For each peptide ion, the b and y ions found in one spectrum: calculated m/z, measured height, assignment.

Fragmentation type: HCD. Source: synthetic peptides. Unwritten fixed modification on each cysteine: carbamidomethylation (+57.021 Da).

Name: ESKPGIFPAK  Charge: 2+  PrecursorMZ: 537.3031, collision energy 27
- [147.113, 17.00] y1
- [217.082, 1.00] b2
- [218.150, 5.00] y2
- [315.203, 31.01] y3
- [345.177, 2.00] b3
- [365.218, 5.00] y7^2
- [429.266, 15.00] y8^2
- [462.271, 14.00] y4
- [472.782, 13.00] y9^2
- [612.335, 1.00] b6
- [632.377, 12.00] y6
- [729.429, 100.00] y7
- [759.404, 2.00] b7
- [857.524, 5.00] y8
- [927.493, 6.00] b9

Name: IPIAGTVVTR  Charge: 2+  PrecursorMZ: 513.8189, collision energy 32
- [175.119, 3.00] y1
- [211.144, 48.00] b2
- [276.167, 1.00] y2
- [324.228, 4.00] b3
- [375.235, 3.00] y3
- [395.265, 4.00] b4
- [457.277, 77.98] y9^2
- [474.303, 5.00] y4
- [575.351, 5.00] y5
- [632.373, 34.01] y6
- [703.410, 100.00] y7
- [816.494, 39.99] y8
- [913.547, 14.00] y9

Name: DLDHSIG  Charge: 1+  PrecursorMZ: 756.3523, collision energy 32
- [229.118, 5.00] b2
- [413.214, 36.01] y4
- [481.204, 79.00] b4
- [528.241, 9.00] y5
- [568.236, 100.00] b5
- [681.320, 20.00] b6

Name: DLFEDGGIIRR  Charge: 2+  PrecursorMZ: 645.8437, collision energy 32
- [175.119, 11.00] y1
- [229.118, 10.00] b2
- [336.219, 100.00] y6^2
- [376.187, 4.00] b3
- [393.733, 22.00] y7^2
- [458.254, 4.00] y8^2
- [505.229, 2.00] b4
- [531.788, 8.00] y9^2
- [588.330, 28.00] y10^2
- [671.431, 8.00] y6
- [786.458, 7.00] y7
- [915.501, 3.00] y8
- [1116.568, 2.00] b10

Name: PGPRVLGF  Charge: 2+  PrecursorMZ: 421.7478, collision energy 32
- [155.081, 13.00] b2
- [166.086, 45.00] y1
- [204.621, 5.00] b4^2
- [223.108, 18.01] y2
- [254.156, 8.00] b5^2
- [310.698, 5.00] b6^2
- [339.208, 1.00] b7^2
- [344.711, 2.00] y6^2
- [408.235, 10.00] b4
- [507.304, 14.00] b5
- [591.361, 3.00] y5
- [620.388, 13.00] b6
- [677.409, 24.00] b7
- [688.414, 41.99] y6
- [745.436, 100.00] y7

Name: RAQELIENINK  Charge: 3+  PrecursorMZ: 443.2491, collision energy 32
- [147.113, 8.00] y1
- [228.146, 7.00] b2
- [243.127, 8.00] b4^2
- [261.156, 24.00] y2
- [356.204, 20.00] b3
- [374.240, 6.00] y3
- [485.247, 100.00] b4
- [488.283, 13.00] y4
- [598.331, 58.01] b5
- [617.325, 32.01] y5
- [711.415, 8.00] b6
- [730.409, 22.00] y6
- [840.457, 2.00] b7
- [843.493, 1.00] y7
- [954.500, 1.00] b8

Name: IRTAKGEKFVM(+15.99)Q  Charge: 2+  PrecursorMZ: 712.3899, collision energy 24
- [147.076, 14.00] y1
- [270.192, 3.00] b2
- [294.112, 36.01] y2
- [393.180, 10.00] y3
- [516.303, 4.00] b9^2
- [540.249, 10.00] y4
- [565.838, 27.00] b10^2
- [570.372, 15.00] b5
- [639.355, 100.00] b11^2
- [655.848, 3.00] y11^2
- [668.344, 7.00] y5
- [756.436, 11.00] b7
- [854.408, 8.00] y7
- [884.531, 16.00] b8
- [1031.600, 16.00] b9
- [1130.668, 27.00] b10
- [1154.587, 6.00] y10

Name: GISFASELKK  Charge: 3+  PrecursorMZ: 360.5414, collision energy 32
- [147.113, 24.00] y1
- [171.113, 26.00] b2
- [194.650, 1.00] y3^2
- [258.145, 3.00] b3
- [275.208, 52.00] y2
- [302.687, 5.00] y5^2
- [338.205, 7.00] y6^2
- [388.292, 31.01] y3
- [411.740, 6.00] y7^2
- [455.256, 3.00] y8^2
- [517.334, 11.00] y4
- [604.366, 54.98] y5
- [675.404, 100.00] y6
- [822.472, 5.00] y7

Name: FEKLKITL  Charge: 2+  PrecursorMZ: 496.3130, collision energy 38
- [132.102, 54.00] y1
- [233.150, 100.00] y2
- [277.118, 42.99] b2
- [323.700, 2.00] b5^2
- [346.234, 6.00] y3
- [358.257, 8.00] y6^2
- [380.242, 6.00] b6^2
- [405.213, 21.00] b3
- [422.779, 3.00] y7^2
- [430.766, 5.00] b7^2
- [474.329, 41.99] y4
- [518.297, 64.01] b4
- [587.413, 22.00] y5
- [646.392, 11.00] b5
- [715.508, 30.00] y6
- [759.476, 12.00] b6
- [844.550, 6.00] y7
- [860.524, 2.00] b7

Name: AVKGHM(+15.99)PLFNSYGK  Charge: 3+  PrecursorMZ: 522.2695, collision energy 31
- [147.113, 18.01] y1
- [171.113, 27.00] b2
- [204.134, 31.01] y2
- [247.148, 30.00] b5^2
- [320.665, 58.98] b6^2
- [367.198, 18.01] y3
- [369.192, 3.00] b7^2
- [425.734, 10.00] b8^2
- [454.230, 18.01] y4
- [463.243, 45.00] y8^2
- [493.288, 60.99] b5
- [536.760, 11.00] y9^2
- [556.289, 3.00] b10^2
- [568.273, 33.01] y5
- [599.805, 3.00] b11^2
- [605.290, 7.00] y10^2
- [633.800, 21.00] y11^2
- [640.324, 22.00] b6
- [681.337, 8.00] b12^2
- [697.848, 85.01] y12^2
- [709.848, 7.00] b13^2
- [715.341, 93.99] y6
- [747.382, 7.00] y13^2
- [828.425, 23.00] y7
- [925.478, 100.00] y8
- [1072.513, 5.00] y9